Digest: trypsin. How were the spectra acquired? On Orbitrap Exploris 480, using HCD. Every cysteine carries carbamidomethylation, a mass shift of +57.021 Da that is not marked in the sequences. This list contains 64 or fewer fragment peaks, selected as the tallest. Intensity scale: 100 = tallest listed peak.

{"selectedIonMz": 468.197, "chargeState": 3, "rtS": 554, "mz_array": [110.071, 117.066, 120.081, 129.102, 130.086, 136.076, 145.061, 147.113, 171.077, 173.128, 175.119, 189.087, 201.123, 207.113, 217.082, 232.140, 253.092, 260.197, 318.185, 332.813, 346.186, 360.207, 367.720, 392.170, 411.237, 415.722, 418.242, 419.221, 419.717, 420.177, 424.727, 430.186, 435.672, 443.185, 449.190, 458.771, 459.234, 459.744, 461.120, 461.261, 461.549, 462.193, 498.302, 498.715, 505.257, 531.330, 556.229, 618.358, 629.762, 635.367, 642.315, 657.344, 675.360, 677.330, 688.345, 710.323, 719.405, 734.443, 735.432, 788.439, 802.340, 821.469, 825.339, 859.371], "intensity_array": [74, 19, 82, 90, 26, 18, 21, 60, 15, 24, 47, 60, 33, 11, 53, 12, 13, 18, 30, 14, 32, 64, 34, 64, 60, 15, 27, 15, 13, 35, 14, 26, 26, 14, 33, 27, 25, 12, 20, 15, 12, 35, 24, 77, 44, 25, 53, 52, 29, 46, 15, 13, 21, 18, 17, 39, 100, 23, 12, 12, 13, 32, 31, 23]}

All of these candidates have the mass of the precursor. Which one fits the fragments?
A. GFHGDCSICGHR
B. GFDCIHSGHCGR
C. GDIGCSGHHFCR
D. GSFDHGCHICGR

Option D: GSFDHGCHICGR. b and y ions that find a matching peak: 2 for A, 3 for B, 1 for C and 12 for D.

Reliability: 99%
Interpreted peaks: 120.081 -> imm(F), 498.715 -> y8++, 110.071 -> imm(H), 392.170 -> y3+, 556.229 -> y9++, 175.119 -> y1+, 505.257 -> y4+, 462.193 -> p-H2O+++, 420.177 -> y10+++, 449.190 -> y11+++, 629.762 -> y10++, 430.186 -> y7++, 859.371 -> y7+, 145.061 -> b2+, 117.066 -> a2+, 642.315 -> y5+, 802.340 -> y6+, 232.140 -> y2+